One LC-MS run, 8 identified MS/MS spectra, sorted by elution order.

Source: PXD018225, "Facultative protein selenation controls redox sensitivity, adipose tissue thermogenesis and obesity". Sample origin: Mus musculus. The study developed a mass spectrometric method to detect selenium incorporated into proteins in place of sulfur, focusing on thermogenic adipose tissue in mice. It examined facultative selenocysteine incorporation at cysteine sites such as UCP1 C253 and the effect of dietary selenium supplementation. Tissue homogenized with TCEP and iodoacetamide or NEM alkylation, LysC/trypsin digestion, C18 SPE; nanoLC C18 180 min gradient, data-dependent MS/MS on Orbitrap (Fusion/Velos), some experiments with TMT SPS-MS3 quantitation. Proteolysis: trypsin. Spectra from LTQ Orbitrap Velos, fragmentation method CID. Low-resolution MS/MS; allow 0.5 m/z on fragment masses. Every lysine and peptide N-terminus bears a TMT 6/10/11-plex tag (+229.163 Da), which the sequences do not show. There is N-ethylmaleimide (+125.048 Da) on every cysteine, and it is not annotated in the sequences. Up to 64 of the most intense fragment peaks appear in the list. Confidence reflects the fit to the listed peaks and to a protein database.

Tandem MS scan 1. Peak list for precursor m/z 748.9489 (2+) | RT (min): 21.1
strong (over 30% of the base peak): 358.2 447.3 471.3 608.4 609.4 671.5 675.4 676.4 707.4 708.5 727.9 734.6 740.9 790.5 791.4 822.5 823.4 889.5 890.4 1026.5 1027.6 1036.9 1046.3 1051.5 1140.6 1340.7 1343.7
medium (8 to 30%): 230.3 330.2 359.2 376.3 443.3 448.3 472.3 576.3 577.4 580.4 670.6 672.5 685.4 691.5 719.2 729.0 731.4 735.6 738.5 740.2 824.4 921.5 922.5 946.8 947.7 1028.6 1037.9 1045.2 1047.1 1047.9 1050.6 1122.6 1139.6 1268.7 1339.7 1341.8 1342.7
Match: QIHVDVEAK (prob. 99%)
Annotated peaks:
- 330.2: a1
- 358.2: b1
- 359.2: b1 isotope
- 376.3: y1
- 443.3: a2
- 447.3: y2
- 471.3: b2
- 576.3: y3
- 580.4: a3
- 608.4: b3
- 675.4: y4
- 707.4: b4
- 740.2: precursor-H2O++
- 790.5: y5
- 822.5: b5
- 889.5: y6
- 921.5: b6
- 1026.5: y7
- 1050.6: b7
- 1122.6: y8-NH3
- 1139.6: y8

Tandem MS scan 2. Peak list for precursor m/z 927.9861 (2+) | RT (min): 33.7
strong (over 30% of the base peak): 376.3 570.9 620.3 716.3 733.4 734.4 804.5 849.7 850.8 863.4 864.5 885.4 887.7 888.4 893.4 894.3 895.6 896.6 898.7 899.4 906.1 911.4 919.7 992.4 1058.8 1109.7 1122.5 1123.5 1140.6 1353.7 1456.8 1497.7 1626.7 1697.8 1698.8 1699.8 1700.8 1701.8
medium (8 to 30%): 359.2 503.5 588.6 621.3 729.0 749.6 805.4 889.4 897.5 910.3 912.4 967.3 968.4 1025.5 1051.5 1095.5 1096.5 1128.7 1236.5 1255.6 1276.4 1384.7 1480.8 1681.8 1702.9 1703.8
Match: ENFIAYQQEISQR (prob. 90%)
Annotated peaks:
- 359.2: b1
- 503.5: y4
- 620.3: b3
- 621.3: b3 isotope
- 716.3: b4-NH3
- 733.4: b4
- 804.5: b5
- 888.4: y7
- 889.4: y7 isotope
- 967.3: b6
- 1051.5: y8
- 1095.5: b7
- 1122.5: y9

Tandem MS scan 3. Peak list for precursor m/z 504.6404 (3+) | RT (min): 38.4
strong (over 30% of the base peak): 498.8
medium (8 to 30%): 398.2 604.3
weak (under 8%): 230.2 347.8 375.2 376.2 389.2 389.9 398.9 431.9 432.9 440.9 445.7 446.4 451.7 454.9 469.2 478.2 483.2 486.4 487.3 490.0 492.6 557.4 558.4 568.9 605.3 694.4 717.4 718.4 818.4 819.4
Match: TLLHTLCK (prob. 99%)
Annotated peaks:
- 347.8: b4++
- 376.2: y1
- 398.2: b5++
- 445.7: b6-H2O++
- 454.9: b6++
- 469.2: y5-H2O++
- 498.8: precursor-H2O+++
- 557.4: b3
- 558.4: b3 isotope
- 604.3: y2
- 605.3: y2 isotope
- 694.4: b4
- 717.4: y3
- 718.4: y3 isotope
- 818.4: y4
- 819.4: y4 isotope

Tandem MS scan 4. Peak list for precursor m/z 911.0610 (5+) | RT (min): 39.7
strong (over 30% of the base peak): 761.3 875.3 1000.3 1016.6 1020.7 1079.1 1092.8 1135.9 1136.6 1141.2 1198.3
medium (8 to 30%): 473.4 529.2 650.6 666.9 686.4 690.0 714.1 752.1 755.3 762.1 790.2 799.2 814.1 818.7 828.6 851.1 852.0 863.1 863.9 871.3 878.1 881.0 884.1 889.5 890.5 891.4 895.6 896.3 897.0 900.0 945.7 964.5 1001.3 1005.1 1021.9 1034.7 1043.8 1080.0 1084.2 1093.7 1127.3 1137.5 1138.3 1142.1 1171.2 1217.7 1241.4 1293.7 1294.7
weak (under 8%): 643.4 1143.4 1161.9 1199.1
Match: DLDENEVERPEEENASANPPSGIEEEAAENGVAKPK (prob. 90%)
Annotated peaks:
- 473.4: y2
- 714.1: b10++
- 761.3: y18+++
- 851.1: y12++
- 964.5: b14++
- 1000.3: b15++
- 1079.1: b17++
- 1092.8: y17++
- 1135.9: b18++
- 1141.2: y18++
- 1198.3: y19++

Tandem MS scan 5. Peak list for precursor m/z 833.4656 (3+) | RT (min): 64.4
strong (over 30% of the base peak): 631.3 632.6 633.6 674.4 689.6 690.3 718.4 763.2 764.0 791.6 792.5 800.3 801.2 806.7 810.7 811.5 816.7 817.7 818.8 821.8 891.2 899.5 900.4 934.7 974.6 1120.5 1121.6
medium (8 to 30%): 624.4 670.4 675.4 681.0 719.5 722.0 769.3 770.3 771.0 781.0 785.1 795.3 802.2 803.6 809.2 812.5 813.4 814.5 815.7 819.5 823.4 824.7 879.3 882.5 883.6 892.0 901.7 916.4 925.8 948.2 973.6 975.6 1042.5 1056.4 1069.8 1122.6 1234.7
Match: MLLSPGAPSGGQDQVLSPASK (prob. 90%)
Annotated peaks:
- 631.3: y4
- 674.4: b4
- 675.4: b4 isotope
- 718.4: y5
- 719.5: y5 isotope
- 785.1: b14++
- 800.3: y14++
- 891.2: b16++
- 899.5: b7
- 900.4: b7 isotope
- 934.7: b17++
- 1069.8: y20++

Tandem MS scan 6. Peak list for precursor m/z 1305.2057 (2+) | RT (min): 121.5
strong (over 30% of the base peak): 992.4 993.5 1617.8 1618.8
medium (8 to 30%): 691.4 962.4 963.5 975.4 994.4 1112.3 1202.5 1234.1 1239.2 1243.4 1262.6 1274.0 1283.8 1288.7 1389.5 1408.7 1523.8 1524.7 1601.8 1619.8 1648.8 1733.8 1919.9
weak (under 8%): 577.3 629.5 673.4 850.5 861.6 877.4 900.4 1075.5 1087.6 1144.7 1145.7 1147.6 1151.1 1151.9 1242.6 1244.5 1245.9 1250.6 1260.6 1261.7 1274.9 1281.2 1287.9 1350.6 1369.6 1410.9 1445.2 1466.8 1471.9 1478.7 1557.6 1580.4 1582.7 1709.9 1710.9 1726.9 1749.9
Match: TEVNGFDPLFNAITGLNGSGK (prob. 99%)
Annotated peaks:
- 577.3: y4
- 691.4: y5
- 877.4: b6
- 962.4: y8
- 963.5: y8 isotope
- 975.4: b7-NH3
- 992.4: b7
- 993.5: b7 isotope
- 1202.5: b9
- 1242.6: y11-H2O
- 1260.6: y11
- 1617.8: y14
- 1919.9: y17-NH3

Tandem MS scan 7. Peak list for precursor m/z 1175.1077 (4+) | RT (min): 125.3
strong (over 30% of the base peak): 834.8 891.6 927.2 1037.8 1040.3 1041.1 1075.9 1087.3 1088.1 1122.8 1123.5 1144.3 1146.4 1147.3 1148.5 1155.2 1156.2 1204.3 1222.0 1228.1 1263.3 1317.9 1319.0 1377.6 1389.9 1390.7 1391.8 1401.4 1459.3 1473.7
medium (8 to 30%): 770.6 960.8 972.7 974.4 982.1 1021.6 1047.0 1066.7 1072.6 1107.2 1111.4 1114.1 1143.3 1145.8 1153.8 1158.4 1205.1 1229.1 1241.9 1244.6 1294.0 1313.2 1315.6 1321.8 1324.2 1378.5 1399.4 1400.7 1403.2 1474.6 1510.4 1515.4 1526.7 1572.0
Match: KLYPSESYLQNYEVAYPDCSPVHLISEASLVDLNTR (prob. 90%)
Annotated peaks:
- 891.6: b11++
- 972.7: b12++ or y25+++
- 1040.3: y18++
- 1146.4: y20++
- 1158.4: b6-H2O
- 1204.3: y11
- 1263.3: y22++ or b7
- 1377.6: y24++
- 1515.4: y26++

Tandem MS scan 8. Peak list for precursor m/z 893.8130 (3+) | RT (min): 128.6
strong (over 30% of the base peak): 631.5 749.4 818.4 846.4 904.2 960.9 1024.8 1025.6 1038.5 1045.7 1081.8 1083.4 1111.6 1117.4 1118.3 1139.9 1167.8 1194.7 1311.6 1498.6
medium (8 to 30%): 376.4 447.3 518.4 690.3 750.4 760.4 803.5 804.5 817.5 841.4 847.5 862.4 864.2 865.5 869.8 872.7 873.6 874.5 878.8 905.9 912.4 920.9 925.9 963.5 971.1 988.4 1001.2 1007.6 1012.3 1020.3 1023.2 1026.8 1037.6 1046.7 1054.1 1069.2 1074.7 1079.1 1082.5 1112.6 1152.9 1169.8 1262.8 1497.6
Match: LLSYASYCIEHGDLELAAK (prob. 99%)
Annotated peaks:
- 376.4: y1
- 447.3: y2
- 518.4: y3
- 631.5: y4
- 749.4: b10++
- 760.4: y5
- 846.4: b12++
- 873.6: y6
- 904.2: b13++
- 960.9: b14++
- 988.4: y7
- 1024.8: b15++
- 1045.7: y8
- 1046.7: y8 isotope
- 1069.2: y16++
- 1081.8: b16++
- 1117.4: b17++
- 1152.9: b18++
- 1311.6: y10
- 1497.6: b10